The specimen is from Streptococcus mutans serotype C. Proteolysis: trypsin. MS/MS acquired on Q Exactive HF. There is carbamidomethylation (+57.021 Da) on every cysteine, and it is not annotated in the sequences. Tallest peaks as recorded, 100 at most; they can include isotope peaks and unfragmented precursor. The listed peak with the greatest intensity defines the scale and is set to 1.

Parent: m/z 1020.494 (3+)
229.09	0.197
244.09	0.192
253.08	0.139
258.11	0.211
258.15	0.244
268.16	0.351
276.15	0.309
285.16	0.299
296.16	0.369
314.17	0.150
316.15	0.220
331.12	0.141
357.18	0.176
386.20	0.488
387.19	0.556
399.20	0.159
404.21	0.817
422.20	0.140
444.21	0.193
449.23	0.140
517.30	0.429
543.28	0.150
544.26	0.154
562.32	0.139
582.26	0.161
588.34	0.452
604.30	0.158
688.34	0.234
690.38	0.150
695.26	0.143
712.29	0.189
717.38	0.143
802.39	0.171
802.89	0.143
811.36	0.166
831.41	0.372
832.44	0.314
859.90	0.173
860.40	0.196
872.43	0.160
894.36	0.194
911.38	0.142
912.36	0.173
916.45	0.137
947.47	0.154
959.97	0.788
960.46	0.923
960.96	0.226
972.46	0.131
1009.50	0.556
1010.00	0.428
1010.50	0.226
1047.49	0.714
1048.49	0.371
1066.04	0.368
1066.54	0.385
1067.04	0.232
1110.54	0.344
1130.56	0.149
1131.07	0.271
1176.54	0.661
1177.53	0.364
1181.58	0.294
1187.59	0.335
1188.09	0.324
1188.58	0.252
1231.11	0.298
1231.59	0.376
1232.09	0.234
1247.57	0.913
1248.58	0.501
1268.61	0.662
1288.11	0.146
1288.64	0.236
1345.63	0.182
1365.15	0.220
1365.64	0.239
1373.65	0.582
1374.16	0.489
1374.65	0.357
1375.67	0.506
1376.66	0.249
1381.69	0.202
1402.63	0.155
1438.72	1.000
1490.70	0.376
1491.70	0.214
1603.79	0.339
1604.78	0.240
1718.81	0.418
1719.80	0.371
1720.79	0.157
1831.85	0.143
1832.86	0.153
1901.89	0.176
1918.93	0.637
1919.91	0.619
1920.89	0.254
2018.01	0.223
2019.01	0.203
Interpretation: EAIGNNSNELVSLDLDKAESENEAIQEK
Probability correct: 0.99
Calculated monoisotopic mass: 3058.4578 Da; Matched intensity: 72%; Cleavages seen: 22 of 27; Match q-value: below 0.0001; Measured neutral mass: 3058.460 Da
What each peak is:
ion	m/z
y2	276.15
y3	404.21
y4	517.30
y5	588.34
y6	717.38
y7	831.41
y9	1047.49
y10	1176.54
y11	1247.57
y12	1375.67
y12^2	688.34
y13	1490.70
y14	1603.79
y14^2	802.39
y15	1718.81
y15^2	859.90
y16	1831.85
y16^2	916.45
y17	1918.93
y17^2	959.97
y18	2018.01
y18^2	1009.50
y19^2	1066.04
y20^2	1130.56
y21^2	1187.59
y22^2	1231.11
y23^2	1288.11
y25^2	1373.65
b3	314.17
y2-18	258.15
y3-18	386.20
y3-17	387.19
y17-17	1901.89
y25-17^2	1365.15
b3-18	296.16
b6-17	582.26
b9-18	911.38
b9-17	912.36
int(NN)	229.09
int(NE)	244.09
int(QE)	258.11
int(IGN)	285.16
int(SLD)	316.15
int(SNE)	331.12
int(NEL)	357.18
int(IGNN)	399.20
int(SNEL)	444.21
y14^2 M+1	802.89
y15^2 M+1	860.40
y17^2 M+1	960.46
y17^2 M+2	960.96
y18^2 M+1	1010.00
y18^2 M+2	1010.50
y9 M+1	1048.49
y19^2 M+1	1066.54
y19^2 M+2	1067.04
y20^2 M+1	1131.07
y21^2 M+1	1188.09
y21^2 M+2	1188.58
y11 M+1	1248.58
y25-17^2 M+1	1365.64
y25^2 M+1	1374.16
y13 M+1	1491.70
y14 M+1	1604.78
y15 M+1	1719.80
y16 M+1	1832.86
y18 M+1	2019.01